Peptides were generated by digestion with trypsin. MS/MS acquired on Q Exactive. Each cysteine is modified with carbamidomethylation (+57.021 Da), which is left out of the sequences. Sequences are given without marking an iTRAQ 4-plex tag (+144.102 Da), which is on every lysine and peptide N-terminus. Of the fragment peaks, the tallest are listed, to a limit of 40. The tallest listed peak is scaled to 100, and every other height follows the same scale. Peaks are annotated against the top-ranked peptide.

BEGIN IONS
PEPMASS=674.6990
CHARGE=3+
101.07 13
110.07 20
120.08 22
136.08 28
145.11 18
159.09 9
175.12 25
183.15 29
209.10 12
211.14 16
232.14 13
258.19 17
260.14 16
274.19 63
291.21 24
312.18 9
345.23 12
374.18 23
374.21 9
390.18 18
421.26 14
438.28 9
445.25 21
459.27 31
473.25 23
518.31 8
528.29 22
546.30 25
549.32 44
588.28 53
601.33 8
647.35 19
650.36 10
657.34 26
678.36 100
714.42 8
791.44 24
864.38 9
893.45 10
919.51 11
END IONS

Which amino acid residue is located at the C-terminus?
Y, that is, tyrosine.

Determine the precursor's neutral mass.
2021.075 Da = 3 × (m/z − 1.00728).

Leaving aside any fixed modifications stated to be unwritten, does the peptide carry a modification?
No, nothing to report.

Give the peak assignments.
{"y3 +HAY": 390.18, "y7": 893.45, "b1 +L": 258.19, "b2 +Y": 421.26, "b3 +Q": 549.32, "b4 +E": 678.36, "b5 +L": 791.44, "b6 +Q": 919.51, "a4": 650.36, "int PLY": 374.21, "int PLYLN": 601.33, "int PLYLNL": 714.42, "imm Q": 101.07, "imm H": 110.07, "imm Y": 136.08, "intact tag": 145.11}

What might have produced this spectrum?
LYQELQPLYLNLHAY
Certainty: confident

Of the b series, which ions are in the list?
b1, b2, b3, b4, b5 and b6.

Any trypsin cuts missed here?
There are none.

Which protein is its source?
Angiotensin-converting enzyme (Ace, P09470), residues 846 to 860.

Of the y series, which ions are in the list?
y3 and y7.